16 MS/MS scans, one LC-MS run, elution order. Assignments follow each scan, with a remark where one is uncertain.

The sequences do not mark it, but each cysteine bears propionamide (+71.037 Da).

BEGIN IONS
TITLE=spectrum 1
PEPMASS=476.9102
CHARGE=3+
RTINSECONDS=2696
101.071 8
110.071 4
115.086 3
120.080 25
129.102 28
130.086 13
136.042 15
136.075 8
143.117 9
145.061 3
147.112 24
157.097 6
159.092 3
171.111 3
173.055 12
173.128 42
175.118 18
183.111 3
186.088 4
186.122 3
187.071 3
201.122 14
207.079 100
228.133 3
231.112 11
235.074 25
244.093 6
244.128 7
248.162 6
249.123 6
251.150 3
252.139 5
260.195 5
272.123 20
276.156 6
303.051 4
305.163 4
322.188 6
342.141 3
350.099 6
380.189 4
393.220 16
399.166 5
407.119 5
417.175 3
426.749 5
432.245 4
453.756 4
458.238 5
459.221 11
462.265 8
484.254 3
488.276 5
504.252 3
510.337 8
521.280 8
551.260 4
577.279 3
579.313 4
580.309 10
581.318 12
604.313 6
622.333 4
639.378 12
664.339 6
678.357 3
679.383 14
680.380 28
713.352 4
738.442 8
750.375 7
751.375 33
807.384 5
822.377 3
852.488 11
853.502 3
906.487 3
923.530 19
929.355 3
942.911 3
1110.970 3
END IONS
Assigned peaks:
147.112  y_1
260.195  y_2
510.337  y_4
639.378  y_5
738.442  y_6
852.488  y_7
426.749  y_7 2+
923.530  y_8
462.265  y_8 2+
235.074  b_2
350.099  b_3
407.119  b_4
129.102  y_1-H2O
130.086  y_1-NH3
906.487  y_8-NH3
453.756  y_8-NH3 2+
136.042  a_1
207.079  a_2
228.133  int(GVA)
244.093  int(ADG)
272.123  int(DGV)
380.189  int(EHI)
110.071  imm H
Likeliest peptide: M[Dioxidation]ADGVANVEHILK, strong
Monoisotopic mass: 1427.7079 Da
Precursor mass error: +0.6 ppm
Intensity explained: 43%
Order taken from the database: M1-A2, H10-I11

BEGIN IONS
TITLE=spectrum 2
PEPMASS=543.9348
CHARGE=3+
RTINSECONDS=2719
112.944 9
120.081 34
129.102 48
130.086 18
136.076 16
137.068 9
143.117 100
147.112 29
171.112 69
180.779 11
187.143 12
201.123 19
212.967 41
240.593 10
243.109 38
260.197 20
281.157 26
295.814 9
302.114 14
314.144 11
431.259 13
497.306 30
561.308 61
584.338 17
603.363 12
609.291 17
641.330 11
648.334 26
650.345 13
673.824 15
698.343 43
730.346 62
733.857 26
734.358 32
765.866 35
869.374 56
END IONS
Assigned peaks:
147.112  y_1
260.197  y_2
561.308  y_5
281.157  y_5 2+
648.334  y_6
609.291  y_11 2+
730.346  y_14 2+
765.866  y_15 2+
171.112  b_2
869.374  b_9
129.102  y_1-H2O
130.086  y_1-NH3
497.306  y_5-CH4SO
584.338  y_6-CH4SO
698.343  y_14-CH4SO 2+
143.117  a_2
201.123  int(IS)
243.109  int(ANG)
302.114  int(PGM[Oxidation])
314.144  int(ANGA)
120.081  imm F
Likeliest peptide: VANGAFTGEISPGM[Oxidation]IK, carrying a sodium ion in place of a proton (+21.982 Da) at an undetermined site, moderate; else VANGAFTGEISP[Oxidation]GMIK plus a sodium ion in place of a proton (+21.982 Da), site not determined, very weak
Protein match: Triosephosphate isomerase (TPI1, Q5E956)

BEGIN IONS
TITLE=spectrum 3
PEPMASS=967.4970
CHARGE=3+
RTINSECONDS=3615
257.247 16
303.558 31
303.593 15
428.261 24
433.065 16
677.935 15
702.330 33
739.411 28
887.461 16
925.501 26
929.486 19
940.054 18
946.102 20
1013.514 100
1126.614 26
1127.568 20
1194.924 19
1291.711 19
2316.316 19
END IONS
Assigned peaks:
702.330  y_6
1013.514  y_9
1126.614  y_10
428.261  b_4
739.411  b_7
925.501  b_8
Likeliest peptide: RVATPVDWKNGDSVM[Oxidation]VLPTIPEEEAK picked at isotope +3, weak; else RVATPVDWKN[Deamidated]GDSVM[Oxidation]VLPTIPEEEAK picked at isotope +2, very weak

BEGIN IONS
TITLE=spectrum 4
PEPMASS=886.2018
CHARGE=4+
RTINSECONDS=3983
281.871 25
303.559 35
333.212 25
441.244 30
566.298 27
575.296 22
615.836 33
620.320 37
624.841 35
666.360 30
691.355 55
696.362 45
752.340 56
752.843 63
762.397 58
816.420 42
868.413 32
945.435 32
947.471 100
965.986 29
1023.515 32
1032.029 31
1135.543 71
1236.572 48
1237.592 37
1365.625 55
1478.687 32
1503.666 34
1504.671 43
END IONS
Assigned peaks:
333.212  y_3
620.320  y_6
691.355  y_7
762.397  y_8
947.471  y_10
1135.543  y_12
1236.572  y_13
1365.625  y_14
1478.687  y_15
441.244  b_4
696.362  b_7
1032.029  b_21 2+
566.298  b_12-NH3 2+
615.836  b_13-NH3 2+
666.360  b_14-NH3 2+
816.420  b_17-H2O 2+
1023.515  b_21-NH3 2+
Likeliest peptide: KPSQPASPGLANVTTTVEGNILETGMGQAASEASVK picked at isotope +1, strong
Monoisotopic mass: 3539.7777 Da
Intensity explained: 63%
Protein match: Protein deacetylase HDAC6 (HDAC6, A0A3Q1MFK1)
Order taken from the database: K1-Q4, P5-S7, P8-I21, G25-M26, G27-Q28, S31-A33, S34-K36

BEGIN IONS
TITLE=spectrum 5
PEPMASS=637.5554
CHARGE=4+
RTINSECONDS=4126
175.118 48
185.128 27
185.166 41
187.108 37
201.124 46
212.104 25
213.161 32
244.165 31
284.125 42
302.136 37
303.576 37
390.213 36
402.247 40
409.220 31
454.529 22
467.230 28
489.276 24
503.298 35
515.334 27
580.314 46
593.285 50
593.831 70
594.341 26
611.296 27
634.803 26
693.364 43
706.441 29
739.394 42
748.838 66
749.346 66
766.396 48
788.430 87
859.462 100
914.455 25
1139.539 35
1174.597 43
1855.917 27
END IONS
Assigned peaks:
175.118  y_1
409.220  y_3
611.296  y_4
739.394  y_5
1139.539  y_9
748.838  y_12 2+
467.230  b_5
580.314  b_6
766.396  b_7
593.285  y_4-H2O
749.346  y_12 2+ isotope
Likeliest peptide: SPNPALWWVNDQGDEVKW[Oxidation]SFR, weak

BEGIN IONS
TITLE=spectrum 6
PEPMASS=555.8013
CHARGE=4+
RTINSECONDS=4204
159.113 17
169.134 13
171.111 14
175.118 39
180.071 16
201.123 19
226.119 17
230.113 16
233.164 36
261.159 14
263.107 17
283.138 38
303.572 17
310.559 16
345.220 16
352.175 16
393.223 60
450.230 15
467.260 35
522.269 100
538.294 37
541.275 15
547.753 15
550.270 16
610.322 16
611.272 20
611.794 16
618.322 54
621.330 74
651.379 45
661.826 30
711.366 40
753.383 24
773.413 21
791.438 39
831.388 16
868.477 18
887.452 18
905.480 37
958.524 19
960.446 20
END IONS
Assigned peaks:
175.118  y_1
393.223  y_3
522.269  y_4
621.330  y_5
791.438  y_7
905.480  y_8
618.322  y_11 2+
711.366  y_13 2+
226.119  b_3
467.260  b_5
538.294  b_6
651.379  b_7
450.230  b_5-NH3
171.111  int(GL)
233.164  int(LF-CO)
261.159  int(LF)
283.138  int(PGQ)
Likeliest peptide: APGQLALFSVSDKNGLVEFAR picked at isotope +1, very strong
Monoisotopic mass: 2218.1746 Da
Intensity explained: 62%
Protein match: Bifunctional purine biosynthesis protein ATIC (ATIC, Q0VCK0)
Order taken from the database: A1-G3, Q4-L5, S9-V10, S11-K13, G15-L16, F19-A20

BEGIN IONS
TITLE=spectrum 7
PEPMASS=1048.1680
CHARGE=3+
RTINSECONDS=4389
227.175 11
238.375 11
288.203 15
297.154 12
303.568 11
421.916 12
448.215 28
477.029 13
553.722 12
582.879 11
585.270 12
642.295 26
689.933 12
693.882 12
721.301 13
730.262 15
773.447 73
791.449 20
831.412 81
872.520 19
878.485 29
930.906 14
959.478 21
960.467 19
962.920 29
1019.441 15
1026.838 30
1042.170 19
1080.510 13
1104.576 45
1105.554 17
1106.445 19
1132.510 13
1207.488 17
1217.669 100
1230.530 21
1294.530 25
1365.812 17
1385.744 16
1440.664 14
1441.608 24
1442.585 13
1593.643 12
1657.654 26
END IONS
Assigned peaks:
448.215  y_4
585.270  y_5
642.295  y_6
1019.441  y_9
1106.445  y_10
553.722  y_10 2+
1207.488  y_11
1294.530  y_12
1441.608  y_13
721.301  y_13 2+
1657.654  y_15
962.920  y_18 2+
1132.510  y_21 2+
791.449  b_6
878.485  b_7
1104.576  b_9
1217.669  b_10
1385.744  b_12
1230.530  y_12-CH4SO
773.447  b_6-H2O
959.478  b_17-NH3 2+
1042.170  p-NH3 3+
Likeliest peptide: FRLNFLSPELPAVSEFSTSETM[Oxidation]GHSADR picked at isotope +1, very strong
Monoisotopic mass: 3140.4873 Da
Intensity explained: 61%
Protein match: Trifunctional enzyme subunit beta, mitochondrial (HADHB, O46629)
Order taken from the database: F1-L6, P8-E9, P11-A12, S14-E15, E20-M22, S25-R28

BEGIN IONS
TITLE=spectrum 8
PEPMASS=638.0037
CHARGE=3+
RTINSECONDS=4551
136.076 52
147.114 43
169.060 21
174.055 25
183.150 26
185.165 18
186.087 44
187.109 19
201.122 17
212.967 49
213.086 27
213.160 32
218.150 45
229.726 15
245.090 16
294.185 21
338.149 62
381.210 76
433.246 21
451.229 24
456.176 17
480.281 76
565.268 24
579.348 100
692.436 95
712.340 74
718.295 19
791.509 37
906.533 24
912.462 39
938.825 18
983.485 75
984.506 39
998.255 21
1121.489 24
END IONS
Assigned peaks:
147.114  y_1
218.150  y_2
381.210  y_3
480.281  y_4
579.348  y_5
692.436  y_6
791.509  y_7
906.533  y_8
338.149  b_2
451.229  b_3
1121.489  b_10
201.122  y_2-NH3
185.165  int(VL-CO)
213.086  int(PD)
213.160  int(VL)
433.246  int(VVYA)
136.076  imm Y
Likeliest peptide: FW[Trp->Kynurenin]ITNGPDADVLVVYAK, strong
Monoisotopic mass: 1910.9778 Da
Precursor mass error: +6.0 ppm
Intensity explained: 58%
Protein match: Isovaleryl-CoA dehydrogenase, mitochondrial (IVD, Q3SZI8)
Order taken from the database: F1-W2, T4-A9

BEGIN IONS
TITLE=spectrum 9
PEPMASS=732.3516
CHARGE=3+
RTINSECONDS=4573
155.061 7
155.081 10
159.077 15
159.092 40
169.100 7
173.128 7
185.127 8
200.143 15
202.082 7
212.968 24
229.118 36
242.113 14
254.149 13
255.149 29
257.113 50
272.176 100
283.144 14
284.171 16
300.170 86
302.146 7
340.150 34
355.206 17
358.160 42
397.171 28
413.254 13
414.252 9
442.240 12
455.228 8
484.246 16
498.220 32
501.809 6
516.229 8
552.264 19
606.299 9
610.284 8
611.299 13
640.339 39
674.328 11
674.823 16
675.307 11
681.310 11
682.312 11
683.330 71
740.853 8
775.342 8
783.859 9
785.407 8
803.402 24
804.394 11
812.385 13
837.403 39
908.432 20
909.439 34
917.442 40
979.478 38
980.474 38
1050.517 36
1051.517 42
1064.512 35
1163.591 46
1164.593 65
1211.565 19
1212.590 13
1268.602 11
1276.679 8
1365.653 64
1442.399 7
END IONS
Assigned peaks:
284.171  y_2
355.206  y_3
484.246  y_4
640.339  y_6
803.402  y_7
917.442  y_8
1064.512  y_9
1211.565  y_10
606.299  y_10 2+
1268.602  y_11
1365.653  y_12
683.330  y_12 2+
783.859  y_14 2+
257.113  b_2
358.160  b_3
516.229  b_5
674.328  y_12-H2O 2+
674.823  y_12-NH3 2+
340.150  b_3-H2O
397.171  b_4-H2O
498.220  b_5-H2O
611.299  b_6-H2O
812.385  b_8-H2O
909.439  b_9-H2O
229.118  a_2
155.081  int(PG)
159.077  int(TG)
202.082  int(SN)
Likeliest peptide: [Formyl]-DITGTLSNPGFFNYGVEAHK, strong
Monoisotopic mass: 2194.0331 Da
Precursor mass error: -0.1 ppm
Intensity explained: 45%
Protein match: Ribosyldihydronicotinamide dehydrogenase [quinone] (NQO2, Q3SZT2)
Order taken from the database: D1-I2, G4-T5, S7-N8, G15-V16, H19-K20

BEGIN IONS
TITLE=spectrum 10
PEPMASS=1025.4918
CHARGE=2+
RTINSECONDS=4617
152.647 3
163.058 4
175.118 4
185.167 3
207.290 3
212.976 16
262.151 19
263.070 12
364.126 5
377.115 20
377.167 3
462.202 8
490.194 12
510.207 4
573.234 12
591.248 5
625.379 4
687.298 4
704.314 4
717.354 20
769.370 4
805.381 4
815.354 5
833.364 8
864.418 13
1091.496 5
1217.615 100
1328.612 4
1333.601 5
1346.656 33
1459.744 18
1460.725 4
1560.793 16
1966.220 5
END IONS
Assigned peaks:
175.118  y_1
262.151  y_2
717.354  y_7
864.418  y_8
1217.615  y_11
1346.656  y_12
1459.744  y_13
1560.793  y_14
263.070  b_2
377.115  b_3
490.194  b_4
591.248  b_5
833.364  b_7
573.234  b_5-H2O
687.298  b_6-NH3
769.370  b_7-CH4SO
815.354  b_7-H2O
462.202  a_4
805.381  a_7
Likeliest peptide: DM[Oxidation]NLTLEPE[Methyl]IFPAATDSR, strong
Monoisotopic mass: 2048.9725 Da
Precursor mass error: -1.7 ppm
Intensity explained: 82%
Protein match: N-acyl-aliphatic-L-amino acid amidohydrolase (ACY1, F1MR63)
Order taken from the database: D1-M2, P8-I10, P12-D16

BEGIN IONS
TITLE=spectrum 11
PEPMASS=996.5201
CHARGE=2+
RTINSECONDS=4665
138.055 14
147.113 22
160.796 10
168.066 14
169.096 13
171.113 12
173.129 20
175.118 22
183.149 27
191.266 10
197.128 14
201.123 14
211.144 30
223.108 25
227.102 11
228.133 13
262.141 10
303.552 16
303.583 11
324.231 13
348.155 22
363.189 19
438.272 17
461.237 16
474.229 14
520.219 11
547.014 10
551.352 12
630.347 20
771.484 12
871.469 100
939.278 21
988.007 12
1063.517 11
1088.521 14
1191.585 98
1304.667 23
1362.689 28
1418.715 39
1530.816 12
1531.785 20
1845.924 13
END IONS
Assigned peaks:
147.113  y_1
262.141  y_2
363.189  y_3
630.347  y_6
1191.585  y_11
1304.667  y_12
1418.715  y_13
1531.785  y_14
871.469  y_16 2+
348.155  b_3
461.237  b_4
1362.689  b_12
1845.924  b_17
223.108  a_2
988.007  p-NH3 2+
169.096  int(AP)
171.113  int(VA)
183.149  int(PI-CO)
197.128  int(PV)
211.144  int(PI)
228.133  int(LN)
438.272  int(PILN)
551.352  int(PILNI)
Likeliest peptide: SYPILNIPEELAPVATDK with a sodium ion in place of a proton (+21.982 Da); the site is not settled, strong
Protein match: Carboxylic ester hydrolase (BREH1, F6RL89)

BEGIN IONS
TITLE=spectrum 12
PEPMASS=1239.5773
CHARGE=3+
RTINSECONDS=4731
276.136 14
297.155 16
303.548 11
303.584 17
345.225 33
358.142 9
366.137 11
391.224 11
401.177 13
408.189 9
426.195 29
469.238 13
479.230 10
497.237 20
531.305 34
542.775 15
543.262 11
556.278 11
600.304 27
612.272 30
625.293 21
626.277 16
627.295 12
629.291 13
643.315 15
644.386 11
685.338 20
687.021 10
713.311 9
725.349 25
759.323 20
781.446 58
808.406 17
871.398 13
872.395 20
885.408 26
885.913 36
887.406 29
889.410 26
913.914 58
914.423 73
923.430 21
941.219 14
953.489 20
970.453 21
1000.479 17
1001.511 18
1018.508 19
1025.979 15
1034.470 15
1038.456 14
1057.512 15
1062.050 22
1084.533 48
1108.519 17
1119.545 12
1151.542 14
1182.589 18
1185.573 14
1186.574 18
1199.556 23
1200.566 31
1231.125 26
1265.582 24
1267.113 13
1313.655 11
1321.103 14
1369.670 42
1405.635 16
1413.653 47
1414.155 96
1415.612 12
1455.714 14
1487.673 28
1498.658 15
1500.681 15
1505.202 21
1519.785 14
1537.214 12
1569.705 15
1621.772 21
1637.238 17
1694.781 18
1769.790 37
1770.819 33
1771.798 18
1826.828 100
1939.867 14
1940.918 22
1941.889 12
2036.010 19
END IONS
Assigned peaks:
345.225  y_3
531.305  y_4
644.386  y_5
781.446  y_6
391.224  y_6 2+
953.489  y_8
1084.533  y_9
542.775  y_9 2+
1199.556  y_10
1369.670  y_12
685.338  y_12 2+
1769.790  y_15
885.408  y_15 2+
1826.828  y_16
913.914  y_16 2+
970.453  y_17 2+
1108.519  y_19 2+
1414.155  y_24 2+
1487.673  y_25 2+
1537.214  y_26 2+
1637.238  y_28 2+
643.315  b_7
889.410  b_9
1057.512  b_11
1185.573  b_12
1500.681  b_14
1025.979  y_18-H2O 2+
1321.103  y_22-H2O 2+
1405.635  y_24-NH3 2+
1505.202  y_26-CH4SO 2+
426.195  b_5-NH3
497.237  b_6-NH3
625.293  b_7-H2O
626.277  b_7-NH3
725.349  b_8-NH3
871.398  b_9-H2O
872.395  b_9-NH3
297.155  int(PAQ)
885.913  y_15 2+ isotope
914.423  y_16 2+ isotope
1186.574  b_12 isotope
1200.566  y_10 isotope
Likeliest peptide: IGGTNAEVM[Oxidation]PAQWEFQ[Deamidated]IGPCEGIDMGDHLWVAR picked at isotope +1, weak; else IGGTNAEVM[Oxidation]PAQWEFQIGPCEGIDMGDHLWVAR picked at isotope +2, very weak; else IGGTNAEVM[Oxidation]PAQ[Deamidated]WEFQIGPCEGIDMGDHLWVAR picked at isotope +1, very weak
Protein match: Glutamine synthetase (GLUL, P15103)

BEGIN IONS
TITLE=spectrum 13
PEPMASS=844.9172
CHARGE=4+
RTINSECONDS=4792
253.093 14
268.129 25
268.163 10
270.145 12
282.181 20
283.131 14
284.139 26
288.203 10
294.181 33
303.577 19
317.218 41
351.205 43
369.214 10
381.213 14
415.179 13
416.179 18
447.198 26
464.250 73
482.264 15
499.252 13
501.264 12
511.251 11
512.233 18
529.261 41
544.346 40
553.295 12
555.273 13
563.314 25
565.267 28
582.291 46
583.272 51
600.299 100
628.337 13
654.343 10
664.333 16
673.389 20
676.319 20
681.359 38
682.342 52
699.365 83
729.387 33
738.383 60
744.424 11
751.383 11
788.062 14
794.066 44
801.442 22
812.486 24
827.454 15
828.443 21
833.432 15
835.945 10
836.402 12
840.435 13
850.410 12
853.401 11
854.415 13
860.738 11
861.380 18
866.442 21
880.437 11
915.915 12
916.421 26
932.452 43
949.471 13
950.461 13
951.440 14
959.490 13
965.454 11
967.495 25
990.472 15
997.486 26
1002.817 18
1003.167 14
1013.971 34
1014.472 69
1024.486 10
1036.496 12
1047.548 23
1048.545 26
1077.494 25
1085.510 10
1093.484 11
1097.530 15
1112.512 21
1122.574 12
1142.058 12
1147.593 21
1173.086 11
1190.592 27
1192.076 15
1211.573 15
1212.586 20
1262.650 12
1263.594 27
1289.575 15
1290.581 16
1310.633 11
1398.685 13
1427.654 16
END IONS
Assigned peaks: none
Likeliest peptide: unknown

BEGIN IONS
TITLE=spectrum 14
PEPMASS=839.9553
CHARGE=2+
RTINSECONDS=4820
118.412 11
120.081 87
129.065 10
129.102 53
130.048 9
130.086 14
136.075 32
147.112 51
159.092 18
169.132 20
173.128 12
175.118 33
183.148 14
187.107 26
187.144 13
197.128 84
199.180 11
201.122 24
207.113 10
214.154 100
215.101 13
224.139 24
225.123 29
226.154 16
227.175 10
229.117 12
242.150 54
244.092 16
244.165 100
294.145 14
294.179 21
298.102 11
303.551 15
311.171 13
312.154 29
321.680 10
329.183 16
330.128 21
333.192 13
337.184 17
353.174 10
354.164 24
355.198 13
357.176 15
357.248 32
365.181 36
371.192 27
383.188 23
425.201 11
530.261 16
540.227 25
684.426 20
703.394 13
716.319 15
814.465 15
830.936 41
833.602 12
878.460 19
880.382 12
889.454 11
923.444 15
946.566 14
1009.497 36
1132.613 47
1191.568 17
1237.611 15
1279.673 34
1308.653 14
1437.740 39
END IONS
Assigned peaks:
147.112  y_1
244.165  y_2
357.248  y_3
684.426  y_6
946.566  y_8
1132.613  y_10
1279.673  y_11
1437.740  y_13
242.150  b_2
329.183  b_3
129.102  y_1-H2O
130.086  y_1-NH3
226.154  y_2-H2O
224.139  b_2-H2O
225.123  b_2-NH3
311.171  b_3-H2O
312.154  b_3-NH3
383.188  b_4-NH3
530.261  b_5-NH3
716.319  b_7-NH3
1191.568  b_11-H2O
214.154  a_2
830.936  p-H2O 2+
173.128  int(LS-CO)
187.107  int(AE[Methyl]-CO)
199.180  int(IL-CO)
201.122  int(LS)
215.101  int(AE[Methyl])
227.175  int(IL)
120.081  imm F
136.075  imm Y
Likeliest peptide: QLSAFGEYVAE[Methyl]ILPK, strong
Monoisotopic mass: 1677.8978 Da
Precursor mass error: -1.0 ppm
Intensity explained: 59%
Protein match: NADH dehydrogenase [ubiquinone] iron-sulfur protein 3, mitochondrial (NDUFS3, P23709)
Order taken from the database: Q1-L2, G6-E7, Y8-V9, A10-I12

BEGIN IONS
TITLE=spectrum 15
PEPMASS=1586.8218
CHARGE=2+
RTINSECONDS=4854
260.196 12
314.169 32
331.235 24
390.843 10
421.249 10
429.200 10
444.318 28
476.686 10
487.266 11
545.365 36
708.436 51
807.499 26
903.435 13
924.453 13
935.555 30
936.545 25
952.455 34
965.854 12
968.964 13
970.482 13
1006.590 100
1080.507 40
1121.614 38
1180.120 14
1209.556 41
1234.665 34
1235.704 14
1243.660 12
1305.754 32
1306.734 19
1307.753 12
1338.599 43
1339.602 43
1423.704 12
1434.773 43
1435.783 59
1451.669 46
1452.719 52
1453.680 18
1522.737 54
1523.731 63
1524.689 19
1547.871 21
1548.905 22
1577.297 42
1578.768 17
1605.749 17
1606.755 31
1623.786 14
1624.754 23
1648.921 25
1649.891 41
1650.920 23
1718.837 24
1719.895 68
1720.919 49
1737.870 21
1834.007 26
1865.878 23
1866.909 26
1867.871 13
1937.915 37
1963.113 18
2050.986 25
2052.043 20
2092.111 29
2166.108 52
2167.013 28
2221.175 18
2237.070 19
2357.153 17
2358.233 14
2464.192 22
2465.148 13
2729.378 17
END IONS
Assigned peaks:
260.196  y_2
331.235  y_3
444.318  y_4
545.365  y_5
708.436  y_6
807.499  y_7
935.555  y_9
1006.590  y_10
1121.614  y_11
1305.754  y_13
1434.773  y_14
1547.871  y_15
1648.921  y_16
314.169  b_3
952.455  b_8
1080.507  b_9
1209.556  b_10
1338.599  b_11
1451.669  b_12
1522.737  b_13
1623.786  b_14
1865.878  b_16
968.964  b_17 2+
1605.749  b_14-H2O
1606.755  b_14-NH3
1718.837  b_15-H2O
924.453  b_16-H2O 2+
1577.297  p-NH3 2+
429.200  int(EALD)
1339.602  b_11 isotope
1435.783  y_14 isotope
1523.731  b_13 isotope
Likeliest peptide: LAELMEQHQEELATIEALDAGAVYTLALK picked at isotope +2, very strong
Monoisotopic mass: 3169.6217 Da
Intensity explained: 53%
Protein match: 10-formyltetrahydrofolate dehydrogenase (ALDH1L1, E1BMG9)
Order taken from the database: L1-E3, L4-H8, G21-A22, L28-K29

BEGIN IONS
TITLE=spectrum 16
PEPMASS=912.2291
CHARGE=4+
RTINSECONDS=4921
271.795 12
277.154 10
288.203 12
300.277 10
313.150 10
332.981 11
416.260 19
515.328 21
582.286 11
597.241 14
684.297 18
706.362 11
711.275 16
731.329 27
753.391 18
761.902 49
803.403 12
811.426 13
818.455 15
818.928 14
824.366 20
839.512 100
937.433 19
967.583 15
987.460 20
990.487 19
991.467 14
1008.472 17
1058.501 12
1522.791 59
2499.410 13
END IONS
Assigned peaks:
288.203  y_2
416.260  y_3
515.328  y_4
839.512  y_7
967.583  y_8
1522.791  y_13
761.902  y_13 2+
818.455  y_14 2+
597.241  b_5
711.275  b_6
824.366  b_7
937.433  b_8
1008.472  b_9
753.391  y_13-NH3 2+
990.487  b_9-H2O
991.467  b_9-NH3
684.297  int(PENTNQ)
Likeliest peptide: M[Oxidation]SQYANLLAAQGSIAAALAFLPENTNQPNIVQLR picked at isotope +2, strong
Monoisotopic mass: 3642.8828 Da
Intensity explained: 71%
Protein match: Protein transport protein Sec31A (SEC31A, A0AAA9SZZ0)
Order taken from the database: M1-A5, A10-F20, P22-N26, P28-I30, L33-R34

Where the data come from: Sample species: Bos taurus. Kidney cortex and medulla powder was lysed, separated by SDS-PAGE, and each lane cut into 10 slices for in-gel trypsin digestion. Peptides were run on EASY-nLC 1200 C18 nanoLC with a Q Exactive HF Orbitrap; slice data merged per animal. Cleaved with trypsin. Which instrument? Q Exactive HF.